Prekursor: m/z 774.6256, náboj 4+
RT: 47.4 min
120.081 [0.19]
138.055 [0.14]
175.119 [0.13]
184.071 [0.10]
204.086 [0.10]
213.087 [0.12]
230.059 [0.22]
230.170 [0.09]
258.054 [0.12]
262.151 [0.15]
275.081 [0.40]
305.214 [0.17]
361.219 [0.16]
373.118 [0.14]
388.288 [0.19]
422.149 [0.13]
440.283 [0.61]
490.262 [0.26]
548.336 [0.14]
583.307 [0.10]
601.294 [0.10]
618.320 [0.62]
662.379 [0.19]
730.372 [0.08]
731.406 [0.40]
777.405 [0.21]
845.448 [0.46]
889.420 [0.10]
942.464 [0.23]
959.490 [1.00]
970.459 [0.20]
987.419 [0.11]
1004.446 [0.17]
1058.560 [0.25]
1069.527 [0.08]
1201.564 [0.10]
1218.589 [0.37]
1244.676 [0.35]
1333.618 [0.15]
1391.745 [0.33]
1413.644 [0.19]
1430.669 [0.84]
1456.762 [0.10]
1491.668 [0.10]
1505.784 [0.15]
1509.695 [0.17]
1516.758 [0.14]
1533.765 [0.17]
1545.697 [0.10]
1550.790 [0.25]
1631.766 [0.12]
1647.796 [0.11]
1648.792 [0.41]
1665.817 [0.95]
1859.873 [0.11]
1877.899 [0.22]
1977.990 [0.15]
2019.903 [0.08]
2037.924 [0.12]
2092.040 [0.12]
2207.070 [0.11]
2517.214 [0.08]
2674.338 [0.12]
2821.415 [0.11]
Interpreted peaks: 120.081: Imm-F; 175.119: y1; 213.087: DP internal; 262.151: y2; 305.214: intact tag; 361.219: y3; 373.118: PDC[Carbamidomethyl] internal; 490.262: y4; 548.336: K[TMTpro]D internal; 601.294: y5-NH3; 618.320: y5; 662.379: DNK[TMTpro] internal; 731.406: y6; 777.405: DNK[TMTpro]D internal; 845.448: y7; 889.420: b4; 942.464: y8-NH3; 959.490: y8; 987.419: b5-NH3; 1004.446: b5; 1058.560: y9; 1201.564: y10-NH3; 1218.589: y10; 1333.618: y11; 1413.644: y12-NH3; 1430.669: y12; 1533.765: b7-NH3; 1545.697: y13; 1550.790: b7; 1647.796: b8-H2O; 1648.792: b8-NH3; 1665.817: b8; 1859.873: b10-H2O; 1877.899: b10; 1977.990: y14; 2019.903: b11-H2O; 2037.924: b11; 2092.040: y15; 2207.070: y16; 2517.214: y18
Leading candidate: [TMTpro]-C[Carbamidomethyl]NFYDNK[TMTpro]DPDC[Carbamidomethyl]VNNLQEVSR
Posterior probability: 0.99
Precursor error: -0.0 ppm
Explained intensity: 70%
Neutral mass: 3094.473 Da

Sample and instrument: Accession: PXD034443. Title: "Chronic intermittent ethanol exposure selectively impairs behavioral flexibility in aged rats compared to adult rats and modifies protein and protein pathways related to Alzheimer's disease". Organism: Rattus norvegicus. The sample: material: hippocampus; time: young adult (8 weeks old at start); tmt mix: ethanol gavage and water gavage rats; fraction: 23. Digestion of the proteins employed trypsin. Instrument: Q Exactive HF.